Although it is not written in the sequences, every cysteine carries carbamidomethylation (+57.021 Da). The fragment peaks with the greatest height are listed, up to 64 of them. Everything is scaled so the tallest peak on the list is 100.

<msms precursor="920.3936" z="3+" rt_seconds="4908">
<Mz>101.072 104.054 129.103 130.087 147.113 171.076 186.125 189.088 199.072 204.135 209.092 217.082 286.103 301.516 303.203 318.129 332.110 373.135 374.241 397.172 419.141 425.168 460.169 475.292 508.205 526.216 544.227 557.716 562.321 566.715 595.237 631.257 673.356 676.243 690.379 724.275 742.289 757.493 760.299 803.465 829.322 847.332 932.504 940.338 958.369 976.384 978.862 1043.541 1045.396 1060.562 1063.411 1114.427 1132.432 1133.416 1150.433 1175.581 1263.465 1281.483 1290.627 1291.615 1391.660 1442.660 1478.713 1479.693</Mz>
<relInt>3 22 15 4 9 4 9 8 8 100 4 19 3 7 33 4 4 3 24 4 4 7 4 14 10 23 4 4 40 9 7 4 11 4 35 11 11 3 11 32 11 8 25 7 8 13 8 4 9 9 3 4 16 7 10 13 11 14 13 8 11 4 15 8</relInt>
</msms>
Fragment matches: 101.07 [immonium Q], 104.05 [immonium M], 129.10 [y1-H2O], 130.09 [y1-NH3], 147.11 [y1], 171.08 [internal TS-H2O], 186.13 [y2-H2O], 189.09 [internal TS], 199.07 [internal SE-H2O], 204.14 [y2], 209.09 [b2-H2O], 217.08 [internal SE], 303.20 [y3], 318.13 [internal SET], 332.11 [internal TDD], 373.14 [internal DQE], 374.24 [y4], 419.14 [internal STDD], 425.17 [b4-H2O], 460.17 [internal TDDQ], 475.29 [y5], 526.22 [b5-H2O], 544.23 [b5], 562.32 [y6], 631.26 [b6], 673.36 [y7-NH3], 690.38 [y7], 742.29 [b7-H2O], 760.30 [b7], 803.47 [y8], 829.32 [b8-H2O], 847.33 [b8], 932.50 [y9], 958.37 [b9-H2O], 976.38 [b9], 1043.54 [y10-NH3], 1045.40 [b10-H2O], 1060.56 [y10], 1063.41 [b10], 1132.43 [b11-H2O], 1150.43 [b11], 1175.58 [y11], 1263.47 [b12-H2O], 1281.48 [b12], 1290.63 [y12], 1391.66 [y13], 1478.71 [y14]
Candidates, best first: {"EPSETSESESSMSTDDQELQSTAVGK": 0.98}
Mods: none | Molecular formula: C108H175N29O53S | Protein match: SON DNA and RNA binding protein (SON, A0A8V0YE42)

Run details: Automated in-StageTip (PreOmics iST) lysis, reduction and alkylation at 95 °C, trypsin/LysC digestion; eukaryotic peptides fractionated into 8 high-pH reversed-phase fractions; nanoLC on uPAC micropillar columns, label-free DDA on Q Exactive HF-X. Sample details: organism: Gallus gallus; fraction: high-pH fraction 7. Peptides were produced with trypsin as the protease. Fragmentation was done with HCD.